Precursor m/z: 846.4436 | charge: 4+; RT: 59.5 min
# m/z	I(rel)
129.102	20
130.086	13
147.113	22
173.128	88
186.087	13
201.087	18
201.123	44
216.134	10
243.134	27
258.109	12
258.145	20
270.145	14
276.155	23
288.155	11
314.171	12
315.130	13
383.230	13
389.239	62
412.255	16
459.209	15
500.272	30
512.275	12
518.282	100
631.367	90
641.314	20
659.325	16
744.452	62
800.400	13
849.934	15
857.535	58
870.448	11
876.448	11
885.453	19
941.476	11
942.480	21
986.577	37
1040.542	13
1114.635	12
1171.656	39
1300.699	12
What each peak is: 147.113 (y1 +K), 276.155 (y2 +E), 389.239 (y3 +L), 518.282 (y4 +E), 631.367 (y5 +L), 744.452 (y6 +L), 857.535 (y7 +L), 986.577 (y8 +E), 1114.635 (y9 +Q), 1171.656 (y10 +G), 1300.699 (y11 +E), 201.123 (b2 +TV), 288.155 (b3 +S), 659.325 (b6 +LEE), 942.480 (b9 +PVS), 800.400 (b15(2+)), 849.934 (b16(2+) +V), 885.453 (b17(2+) +A), 129.102 (y1-18), 130.086 (y1-17), 258.145 (y2-18), 500.272 (y4-18), 270.145 (b3-18), 383.230 (b4-18), 512.275 (b5-18), 641.314 (b6-18), 876.448 (b17-18(2+)), 173.128 (a2), 186.087 (int GQ), 201.087 (int EA), 216.134 (int SK), 243.134 (int LE), 258.109 (int QE), 314.171 (int ALE), 315.130 (int EGQ), 412.255 (int PVSK), 459.209 (int SLEE)
Assignment: TVSLEEPVSKPDM(+15.99)GLVALEAEGQELLLELEK 99%
PTMs: oxidation on M13; Backbone bonds with an ion: 18 of 30; From protein: Disintegrin and metalloproteinase domain-containing protein 33 (ADAM33, Q9BZ11); Position in protein: 53-83

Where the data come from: In terms of species, the sample is from Homo sapiens. Protein cleavage by trypsin. The data were collected using HCD fragmentation.